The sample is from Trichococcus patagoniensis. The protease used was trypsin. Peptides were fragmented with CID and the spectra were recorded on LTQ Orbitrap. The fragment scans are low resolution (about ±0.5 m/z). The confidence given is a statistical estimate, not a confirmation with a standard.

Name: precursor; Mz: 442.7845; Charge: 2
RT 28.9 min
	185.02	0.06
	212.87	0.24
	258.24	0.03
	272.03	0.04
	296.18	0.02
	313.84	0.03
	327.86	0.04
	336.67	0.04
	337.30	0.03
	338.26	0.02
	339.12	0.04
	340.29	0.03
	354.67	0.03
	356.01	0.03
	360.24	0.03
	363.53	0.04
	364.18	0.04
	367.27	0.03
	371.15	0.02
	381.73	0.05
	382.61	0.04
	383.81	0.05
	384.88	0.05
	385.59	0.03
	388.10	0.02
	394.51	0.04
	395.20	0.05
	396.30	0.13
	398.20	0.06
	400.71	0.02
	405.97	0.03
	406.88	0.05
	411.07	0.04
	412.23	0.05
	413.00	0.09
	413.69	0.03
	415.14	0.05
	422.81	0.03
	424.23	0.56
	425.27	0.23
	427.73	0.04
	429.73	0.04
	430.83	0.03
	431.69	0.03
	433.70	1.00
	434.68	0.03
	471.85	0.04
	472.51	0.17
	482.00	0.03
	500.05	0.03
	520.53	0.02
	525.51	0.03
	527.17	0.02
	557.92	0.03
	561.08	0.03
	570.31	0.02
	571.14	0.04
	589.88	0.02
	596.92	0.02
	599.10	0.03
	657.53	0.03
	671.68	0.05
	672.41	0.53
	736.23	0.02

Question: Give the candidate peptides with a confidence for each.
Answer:
- LVTVSLPR 95%

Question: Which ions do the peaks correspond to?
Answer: 433.70: precursor-H2O++ | 672.41: y(6) | 212.87: b(2) | 413.00: b(4) | 185.02: a(2) | 272.03: y(2) | 571.14: y(5) | 500.05: b(5)

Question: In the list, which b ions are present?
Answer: b2, b4 and b5.

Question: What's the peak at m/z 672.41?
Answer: Peak m/z 672.41 -> y(6): the last 6 residues (TVSLPR), charge 1+.

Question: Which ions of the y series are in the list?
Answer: y2, y5 and y6.